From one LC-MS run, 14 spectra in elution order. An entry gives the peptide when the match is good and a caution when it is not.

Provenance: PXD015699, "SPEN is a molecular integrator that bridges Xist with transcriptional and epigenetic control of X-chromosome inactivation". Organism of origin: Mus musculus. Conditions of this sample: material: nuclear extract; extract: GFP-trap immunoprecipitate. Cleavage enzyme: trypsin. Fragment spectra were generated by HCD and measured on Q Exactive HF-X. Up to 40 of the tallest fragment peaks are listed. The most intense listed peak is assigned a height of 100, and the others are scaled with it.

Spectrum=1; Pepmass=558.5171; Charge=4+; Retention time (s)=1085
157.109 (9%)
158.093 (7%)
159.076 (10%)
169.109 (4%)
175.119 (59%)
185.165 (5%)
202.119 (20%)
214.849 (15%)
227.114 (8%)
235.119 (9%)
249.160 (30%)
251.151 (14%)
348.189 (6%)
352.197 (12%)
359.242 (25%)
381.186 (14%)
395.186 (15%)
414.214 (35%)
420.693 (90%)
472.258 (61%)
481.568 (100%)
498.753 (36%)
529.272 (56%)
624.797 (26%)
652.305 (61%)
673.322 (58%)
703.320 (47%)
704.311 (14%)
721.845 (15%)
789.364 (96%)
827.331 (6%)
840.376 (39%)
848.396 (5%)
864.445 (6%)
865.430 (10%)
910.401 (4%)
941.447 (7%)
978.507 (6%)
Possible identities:
#1 DAPRPDHPPHDGHSPASRER [strong, 90%]
Mods: none | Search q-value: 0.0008 | Protein match: pre-mRNA 3' end processing protein WDR33 (Wdr33, Q8K4P0) | Precursor neutral mass: 2230.039 Da | Order not fixed by the main ion series: D1-D6, H10-D11, G12-E19
Identified fragments: 481.568 (y13 3+), 789.364 (b7), 652.305 (b6), 175.119 (y1), 673.322 (y12 2+), 498.753 (y9 2+), 624.797 (y11 2+), 395.186 (b7 2+), 721.845 (y13 2+), 159.076 (a2), 157.109 (y1-H2O), 235.119 (internal HP), 158.093 (y1-NH3)

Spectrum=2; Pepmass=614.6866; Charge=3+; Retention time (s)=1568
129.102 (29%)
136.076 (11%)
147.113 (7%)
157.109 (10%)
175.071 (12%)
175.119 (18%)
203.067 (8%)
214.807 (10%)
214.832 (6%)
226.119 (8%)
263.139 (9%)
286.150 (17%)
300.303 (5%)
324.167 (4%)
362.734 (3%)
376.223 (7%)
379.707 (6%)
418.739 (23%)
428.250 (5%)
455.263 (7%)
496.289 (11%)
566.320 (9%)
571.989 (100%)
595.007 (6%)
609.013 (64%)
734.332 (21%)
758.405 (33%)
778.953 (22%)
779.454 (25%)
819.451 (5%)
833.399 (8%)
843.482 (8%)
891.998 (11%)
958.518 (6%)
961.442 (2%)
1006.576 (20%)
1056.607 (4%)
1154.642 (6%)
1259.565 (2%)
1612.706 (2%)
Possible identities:
#1 REPLPSRPLNARPGPGK [strong, 90%]
Mods: none | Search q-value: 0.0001 | Protein match: REST corepressor 2 (Rcor2, Q8C796) | Precursor neutral mass: 1841.038 Da | Order not fixed by the main ion series: P3-L4, P5-R7, P8-R12, P13-G16
Identified fragments: 609.013 (parent-NH3 3+), 129.102 (y1-H2O), 779.454 (y15 2+ isotope), 418.739 (b7 2+), 778.953 (y15 2+), 1006.576 (y10), 286.150 (b2), 496.289 (b4), 843.482 (y16 2+), 455.263 (y5), 147.113 (y1), 819.451 (b7-NH3)

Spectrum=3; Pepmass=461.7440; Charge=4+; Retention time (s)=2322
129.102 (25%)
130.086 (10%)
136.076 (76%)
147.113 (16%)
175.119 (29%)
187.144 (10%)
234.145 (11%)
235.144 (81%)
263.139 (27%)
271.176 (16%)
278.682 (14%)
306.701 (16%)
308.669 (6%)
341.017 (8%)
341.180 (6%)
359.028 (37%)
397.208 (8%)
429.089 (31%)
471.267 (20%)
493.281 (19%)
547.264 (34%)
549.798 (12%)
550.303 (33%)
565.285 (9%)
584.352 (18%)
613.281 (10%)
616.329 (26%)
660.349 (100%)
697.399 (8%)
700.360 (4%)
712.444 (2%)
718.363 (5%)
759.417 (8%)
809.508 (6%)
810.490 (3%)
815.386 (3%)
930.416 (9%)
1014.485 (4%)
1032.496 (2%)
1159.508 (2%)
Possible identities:
#1 EEQRKVFDPVPDGVTK [strong, 90%]
Mods: none | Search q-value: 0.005 | Protein match: ATP-dependent RNA helicase A (Dhx9, O70133) | Precursor neutral mass: 1842.947 Da | Order not fixed by the main ion series: E1-P9, P11-T15
Identified fragments: 616.329 (y6), 129.102 (y1-H2O), 147.113 (y1), 130.086 (y1-NH3), 565.285 (b9 2+), 308.669 (y6 2+)

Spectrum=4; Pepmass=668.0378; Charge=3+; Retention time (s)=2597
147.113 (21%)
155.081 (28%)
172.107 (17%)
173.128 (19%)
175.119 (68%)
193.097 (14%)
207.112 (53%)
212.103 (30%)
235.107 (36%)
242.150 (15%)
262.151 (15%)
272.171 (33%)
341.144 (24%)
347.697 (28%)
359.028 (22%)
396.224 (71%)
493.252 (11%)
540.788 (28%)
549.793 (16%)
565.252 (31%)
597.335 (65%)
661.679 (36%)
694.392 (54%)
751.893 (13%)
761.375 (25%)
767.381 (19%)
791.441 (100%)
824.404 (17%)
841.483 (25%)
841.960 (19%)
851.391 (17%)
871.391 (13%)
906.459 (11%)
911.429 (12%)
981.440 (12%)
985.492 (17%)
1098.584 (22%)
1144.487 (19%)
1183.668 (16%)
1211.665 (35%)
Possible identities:
#1 EAKERELELLPPPPQQK [strong, 90%]
Mods: none | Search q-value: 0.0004 | Protein match: Crooked neck-like protein 1 (Crnkl1, P63154) | Precursor neutral mass: 2001.092 Da | Order not fixed by the main ion series: E1-E8, P13-Q16
Identified fragments: 791.441 (y7), 396.224 (y7 2+), 597.335 (y5), 694.392 (y6), 1211.665 (b10), 347.697 (y6 2+), 540.788 (b9-H2O 2+), 1098.584 (b9), 147.113 (y1), 985.492 (b8), 549.793 (b9 2+), 1183.668 (a10), 493.252 (b8 2+)

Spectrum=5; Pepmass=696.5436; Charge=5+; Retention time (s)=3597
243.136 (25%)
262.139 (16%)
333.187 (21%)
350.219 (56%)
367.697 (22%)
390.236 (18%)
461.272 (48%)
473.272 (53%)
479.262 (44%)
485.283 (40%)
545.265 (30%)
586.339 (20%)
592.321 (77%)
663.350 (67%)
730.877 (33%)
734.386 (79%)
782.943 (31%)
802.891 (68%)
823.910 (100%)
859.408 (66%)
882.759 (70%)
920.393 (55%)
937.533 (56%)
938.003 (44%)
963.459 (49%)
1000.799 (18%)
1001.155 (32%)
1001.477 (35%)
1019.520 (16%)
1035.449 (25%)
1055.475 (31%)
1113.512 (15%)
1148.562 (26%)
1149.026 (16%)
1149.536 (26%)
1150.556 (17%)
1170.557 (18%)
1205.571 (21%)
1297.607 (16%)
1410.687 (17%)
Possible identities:
#1 VHIEIGPDGRVTGEADVEFATHEDAVAAMAKDK [strong, 90%]
Mods: none | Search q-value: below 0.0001 | Protein match: Heterogeneous nuclear ribonucleoprotein H2 (Hnrnph2, P70333) | Precursor neutral mass: 3477.682 Da | Order not fixed by the main ion series: V1-I3, I5-E14, A15-D16, V17-E18, F19-H22, D24-A25, A28-M29, D32-K33
Identified fragments: 823.910 (b16 2+), 734.386 (y7), 882.759 (b25 3+), 802.891 (y15 2+), 663.350 (y6), 350.219 (b3), 461.272 (y4), 479.262 (b4), 730.877 (b14 2+), 1148.562 (y11), 243.136 (internal IE), 367.697 (y7 2+), 390.236 (y3), 1019.520 (y10), 262.139 (y2)

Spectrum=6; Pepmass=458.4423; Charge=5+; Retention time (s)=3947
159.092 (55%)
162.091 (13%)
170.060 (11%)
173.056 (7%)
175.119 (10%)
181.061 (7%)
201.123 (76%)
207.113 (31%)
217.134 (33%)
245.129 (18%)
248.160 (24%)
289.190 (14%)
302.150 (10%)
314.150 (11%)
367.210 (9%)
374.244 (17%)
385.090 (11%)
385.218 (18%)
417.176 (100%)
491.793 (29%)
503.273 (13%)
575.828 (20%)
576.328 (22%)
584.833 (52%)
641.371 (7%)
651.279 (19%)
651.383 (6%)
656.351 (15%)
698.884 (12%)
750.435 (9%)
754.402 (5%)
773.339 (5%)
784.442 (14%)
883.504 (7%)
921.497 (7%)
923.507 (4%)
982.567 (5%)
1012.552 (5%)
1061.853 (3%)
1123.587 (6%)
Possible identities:
#1 FSPFGDIQDIWVVRDKHTK [very strong, 99%]
Mods: none | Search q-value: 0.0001 | Protein match: RNA-binding protein 45 (Rbm45, Q8BHN5) | Precursor neutral mass: 2287.175 Da | Order not fixed by the main ion series: F1-D6, I7-Q8, R14-K16, T18-K19
Identified fragments: 417.176 (internal PFGD), 159.092 (imm W), 584.833 (y9 2+), 217.134 (internal PF-CO), 207.113 (a2), 491.793 (y8 2+), 248.160 (y2), 576.328 (y9-NH3 2+), 575.828 (y9-H2O 2+), 651.279 (b6), 385.218 (y3), 245.129 (internal PF), 784.442 (y6), 698.884 (y11 2+), 314.150 (b3-H2O), 302.150 (internal PFG), 367.210 (y3-H2O), 173.056 (internal GD), 641.371 (y10 2+), 883.504 (y7), 754.402 (y12-NH3 2+), 982.567 (y8)

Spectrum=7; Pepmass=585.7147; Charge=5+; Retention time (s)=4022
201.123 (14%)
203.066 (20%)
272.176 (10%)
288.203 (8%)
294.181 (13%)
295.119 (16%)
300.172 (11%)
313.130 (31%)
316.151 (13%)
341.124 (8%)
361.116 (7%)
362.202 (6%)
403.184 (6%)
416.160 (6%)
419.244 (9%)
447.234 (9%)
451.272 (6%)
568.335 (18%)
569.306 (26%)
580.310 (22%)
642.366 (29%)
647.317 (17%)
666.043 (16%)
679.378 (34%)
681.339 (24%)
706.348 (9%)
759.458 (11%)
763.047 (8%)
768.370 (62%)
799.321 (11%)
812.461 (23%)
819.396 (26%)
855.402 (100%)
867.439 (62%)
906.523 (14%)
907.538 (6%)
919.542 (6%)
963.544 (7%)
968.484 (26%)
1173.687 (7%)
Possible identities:
#1 IWTEDGNLASTLGQHKGPIFALKWNK [strong, 90%]
Mods: none | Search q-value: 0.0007 | Protein match: F-box-like/WD repeat-containing protein TBL1X (Tbl1x, Q9QXE7) | Precursor neutral mass: 2923.537 Da | Order not fixed by the main ion series: I1-W2, T3-L8, T11-L12, G13-K16, G17-I19, A21-K23, W24-K26
Identified fragments: 867.439 (b16-H2O 2+), 642.366 (y17 3+), 812.461 (y14 2+), 666.043 (y18 3+), 906.523 (y7), 799.321 (b7-NH3), 300.172 (b2), 759.458 (y6), 272.176 (a2), 447.234 (y3), 1173.687 (y10), 919.542 (y16 2+)
Likely also present: DGMGMVEYLR (2+), giving 288.203 (y2), 361.116 (b4), 451.272 (y3), 580.310 (y4), 679.378 (y5)

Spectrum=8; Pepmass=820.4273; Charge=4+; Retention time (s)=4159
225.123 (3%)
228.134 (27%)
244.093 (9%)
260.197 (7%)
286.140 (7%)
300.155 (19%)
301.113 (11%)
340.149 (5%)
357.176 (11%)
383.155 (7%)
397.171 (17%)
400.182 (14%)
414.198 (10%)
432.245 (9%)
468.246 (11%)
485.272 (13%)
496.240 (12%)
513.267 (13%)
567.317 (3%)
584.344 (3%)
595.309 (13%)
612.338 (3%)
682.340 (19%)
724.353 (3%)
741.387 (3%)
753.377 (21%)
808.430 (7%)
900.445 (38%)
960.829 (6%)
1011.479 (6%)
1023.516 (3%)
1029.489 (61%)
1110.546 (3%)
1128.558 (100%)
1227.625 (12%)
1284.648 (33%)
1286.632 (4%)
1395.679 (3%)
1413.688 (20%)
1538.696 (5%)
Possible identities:
#1 (+42.01)-SIGVPIKVLHEAEGHIVTCETNTGEVYRGK [weak, 60%]
Precursor neutral mass: 3277.680 Da
Identified fragments: 300.155 (b3), 1227.625 (b23-NH3 2+), 808.430 (y7), 960.829 (y26 3+), 1538.696 (y14-H2O), 1023.516 (y9), 225.123 (b2-H2O)
Likely also present: LNEGVVEFASYGDLK (2+), giving 228.134 (b2), 260.197 (y2), 357.176 (b3), 414.198 (b4), 432.245 (y4), 513.267 (b5), 595.309 (y5), 612.338 (b6), 682.340 (y6), 753.377 (y7), 900.445 (y8), 1029.489 (y9), 1128.558 (y10), 1284.648 (y12), 1413.688 (y13)

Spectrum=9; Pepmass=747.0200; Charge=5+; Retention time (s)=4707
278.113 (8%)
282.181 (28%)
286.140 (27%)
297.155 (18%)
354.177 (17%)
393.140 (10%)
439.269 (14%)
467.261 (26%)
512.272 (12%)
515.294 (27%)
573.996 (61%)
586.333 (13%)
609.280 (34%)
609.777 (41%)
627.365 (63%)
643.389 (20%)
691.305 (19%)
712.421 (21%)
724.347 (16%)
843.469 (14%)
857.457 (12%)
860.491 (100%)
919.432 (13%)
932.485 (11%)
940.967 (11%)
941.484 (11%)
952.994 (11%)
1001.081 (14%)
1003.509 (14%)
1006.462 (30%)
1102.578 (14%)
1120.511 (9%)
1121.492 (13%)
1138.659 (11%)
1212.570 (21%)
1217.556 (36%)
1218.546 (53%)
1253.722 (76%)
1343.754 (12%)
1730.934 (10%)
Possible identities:
#1 ISVETISSLRGSITQGTPALPQAGIPTEALVKGPVSR [weak, 60%]
Precursor neutral mass: 3730.064 Da
Identified fragments: 860.491 (y17 2+), 1253.722 (y12), 627.365 (y12 2+), 573.996 (y17 3+), 282.181 (b3-H2O), 515.294 (y5), 467.261 (internal PQAGI), 712.421 (y14 2+), 643.389 (y6), 297.155 (internal PQA), 354.177 (internal PQAG), 1001.081 (y20 2+), 512.272 (b5-H2O), 857.457 (b17-NH3 2+), 1343.754 (b13), 1138.659 (y11-H2O), 1730.934 (b17)

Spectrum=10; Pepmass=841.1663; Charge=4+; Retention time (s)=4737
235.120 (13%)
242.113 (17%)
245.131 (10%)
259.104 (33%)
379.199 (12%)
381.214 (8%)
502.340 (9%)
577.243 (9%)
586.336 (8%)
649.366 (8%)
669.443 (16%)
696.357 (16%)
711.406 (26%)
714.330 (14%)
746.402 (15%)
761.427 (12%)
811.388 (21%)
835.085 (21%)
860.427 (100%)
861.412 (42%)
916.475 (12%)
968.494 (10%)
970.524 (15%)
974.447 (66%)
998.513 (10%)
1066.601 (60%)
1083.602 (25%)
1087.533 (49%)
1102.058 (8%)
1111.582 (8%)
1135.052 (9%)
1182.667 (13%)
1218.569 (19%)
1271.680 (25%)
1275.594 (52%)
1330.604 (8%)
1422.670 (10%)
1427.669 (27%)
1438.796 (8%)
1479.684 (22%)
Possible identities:
#1 DRALAAFDPHKADLVWQPWEHLESSWEK [weak, 60%]
Precursor neutral mass: 3360.636 Da
Identified fragments: 860.427 (b8), 861.412 (y7-NH3), 1427.669 (y11), 714.330 (y11 2+), 1330.604 (y10)
Likely also present: TTGFGMIYDSLDYAK (2+), giving 381.214 (y3), 696.357 (y6), 811.388 (y7), 974.447 (y8), 1087.533 (y9), 1218.569 (y10), 1275.594 (y11), 1422.670 (y12), 1479.684 (y13)

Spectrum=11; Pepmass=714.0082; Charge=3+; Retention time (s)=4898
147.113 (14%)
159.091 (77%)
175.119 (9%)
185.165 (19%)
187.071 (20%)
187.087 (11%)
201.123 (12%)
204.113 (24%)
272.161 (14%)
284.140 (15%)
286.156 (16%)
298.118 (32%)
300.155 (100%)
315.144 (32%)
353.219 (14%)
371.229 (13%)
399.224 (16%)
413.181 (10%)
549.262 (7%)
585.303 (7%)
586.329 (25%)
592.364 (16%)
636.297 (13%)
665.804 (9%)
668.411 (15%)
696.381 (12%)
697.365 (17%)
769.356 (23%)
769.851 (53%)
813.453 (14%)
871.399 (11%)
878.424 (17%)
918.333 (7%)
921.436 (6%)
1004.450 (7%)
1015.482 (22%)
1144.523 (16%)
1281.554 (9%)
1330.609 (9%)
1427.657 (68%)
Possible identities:
#1 ADLVWQPWEHLESSWEK [very strong, 99%]
Mods: none | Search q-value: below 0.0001 | Protein match: Mitotic deacetylase associated SANT domain protein (Mideas, E9Q2I4) | Precursor neutral mass: 2139.003 Da | Order not fixed by the main ion series: A1-D2, L11-E12, S14-E16
Identified fragments: 300.155 (b3), 159.091 (imm W), 1427.657 (y11), 769.851 (y12-NH3 2+), 315.144 (internal WQ), 769.356 (y12-H2O 2+), 1015.482 (y8), 187.071 (b2), 878.424 (y7), 1144.523 (y9), 399.224 (b4), 286.156 (internal VW), 284.140 (internal PW), 147.113 (y1), 272.161 (a3), 371.229 (a4), 636.297 (y5), 871.399 (y13 2+), 413.181 (internal PWE), 1330.609 (y10), 665.804 (y10 2+), 585.303 (b5), 549.262 (y4)

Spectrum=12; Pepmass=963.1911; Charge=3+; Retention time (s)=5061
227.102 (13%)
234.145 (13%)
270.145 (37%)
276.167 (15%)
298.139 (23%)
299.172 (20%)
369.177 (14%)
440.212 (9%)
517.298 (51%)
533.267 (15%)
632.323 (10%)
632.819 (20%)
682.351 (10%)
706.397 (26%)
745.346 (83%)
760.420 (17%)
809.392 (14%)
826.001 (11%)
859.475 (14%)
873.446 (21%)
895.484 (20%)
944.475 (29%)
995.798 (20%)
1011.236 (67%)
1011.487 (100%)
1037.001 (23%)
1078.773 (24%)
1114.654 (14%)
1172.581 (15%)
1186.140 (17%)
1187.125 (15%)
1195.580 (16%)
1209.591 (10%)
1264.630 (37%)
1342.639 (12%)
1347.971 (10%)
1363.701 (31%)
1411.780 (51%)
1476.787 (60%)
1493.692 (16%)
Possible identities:
#1 NAIIFRESFADVLPEAAALVKDPSVSK [strong, 90%]
Mods: none | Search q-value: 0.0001 | Protein match: Regulation of nuclear pre-mRNA domain-containing protein 2 (Rprd2, Q6NXI6) | Precursor neutral mass: 2886.551 Da | Order not fixed by the main ion series: N1-I3, I4-D11, P14-A16, A17-V20, P23-V25, S26-K27
Identified fragments: 1476.787 (b13), 517.298 (y5), 1411.780 (y14), 1264.630 (b11), 1363.701 (b12), 706.397 (y14 2+), 298.139 (internal PEA), 299.172 (b3), 632.819 (b11 2+), 760.420 (y7), 1186.140 (b22 2+), 1114.654 (y11), 369.177 (internal PEAA), 234.145 (y2), 682.351 (b12 2+), 632.323 (y6), 440.212 (internal PEAAA)

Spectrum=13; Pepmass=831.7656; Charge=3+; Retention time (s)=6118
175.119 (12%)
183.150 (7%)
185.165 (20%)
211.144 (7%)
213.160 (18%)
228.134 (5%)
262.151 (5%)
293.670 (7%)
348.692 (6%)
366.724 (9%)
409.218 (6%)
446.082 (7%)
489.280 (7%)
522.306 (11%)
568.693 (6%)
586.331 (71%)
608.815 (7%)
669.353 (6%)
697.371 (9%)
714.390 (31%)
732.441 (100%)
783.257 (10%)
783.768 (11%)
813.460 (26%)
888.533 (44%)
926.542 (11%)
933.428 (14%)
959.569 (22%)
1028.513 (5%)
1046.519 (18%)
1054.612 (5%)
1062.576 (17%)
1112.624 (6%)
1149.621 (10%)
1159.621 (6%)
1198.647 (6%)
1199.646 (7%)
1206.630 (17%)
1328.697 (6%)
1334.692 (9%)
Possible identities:
#1 IVFDTQGDGILGAGSCAGVPILFSR [very strong, 99%]
Mods: none | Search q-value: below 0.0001 | Protein match: Nuclear pore complex protein Nup133 (Nup133, Q8R0G9) | Precursor neutral mass: 2492.275 Da | Order not fixed by the main ion series: I1-V2, F3-G9, G12-A13, G18-V19, P20-I21
Identified fragments: 732.441 (y6), 888.533 (y8), 959.569 (y9), 185.165 (a2), 1046.519 (b10), 213.160 (b2), 1062.576 (y10), 1206.630 (y12), 933.428 (b9), 175.119 (y1), 522.306 (y4), 1149.621 (y11), 1334.692 (y14), 366.724 (y6 2+), 183.150 (internal PI-CO), 211.144 (internal PI), 409.218 (y3), 1028.513 (b10-H2O), 262.151 (y2), 228.134 (internal AGV)

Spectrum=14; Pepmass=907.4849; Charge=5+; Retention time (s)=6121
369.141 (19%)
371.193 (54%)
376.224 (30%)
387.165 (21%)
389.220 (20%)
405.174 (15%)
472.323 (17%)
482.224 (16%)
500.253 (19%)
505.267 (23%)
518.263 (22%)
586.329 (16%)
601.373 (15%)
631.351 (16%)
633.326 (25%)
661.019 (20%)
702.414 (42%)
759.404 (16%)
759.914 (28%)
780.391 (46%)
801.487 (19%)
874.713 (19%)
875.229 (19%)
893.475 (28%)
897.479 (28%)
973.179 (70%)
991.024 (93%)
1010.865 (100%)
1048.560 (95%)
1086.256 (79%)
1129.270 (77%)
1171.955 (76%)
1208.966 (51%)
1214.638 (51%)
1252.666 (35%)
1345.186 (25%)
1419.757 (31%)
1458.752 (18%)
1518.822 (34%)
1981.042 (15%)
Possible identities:
#1 YVLEQFLQQELLINITEHELVPEHVVMTKEEVTELLAR [strong, 90%]
Mods: none | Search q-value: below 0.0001 | Protein match: DNA-directed RNA polymerases I, II, and III subunit RPABC1 (Polr2e, Q80UW8) | Precursor neutral mass: 4532.388 Da | Order not fixed by the main ion series: Y1-L3, Q8-I15, T16-V21, P22-H24, M27-E31, L35-R38
Identified fragments: 991.024 (y17 2+), 371.193 (internal LEQ), 780.391 (b6), 702.414 (y6), 1518.822 (y13), 1419.757 (y12), 376.224 (b3), 759.914 (y13 2+), 893.475 (b7), 633.326 (b5), 1345.186 (y23 2+), 505.267 (b4), 518.263 (internal LEQF), 387.165 (internal EQF-H2O), 389.220 (internal QFL), 661.019 (y17 3+), 801.487 (y7), 1458.752 (b24 2+), 472.323 (y4), 405.174 (internal EQF), 601.373 (y5), 1981.042 (y17)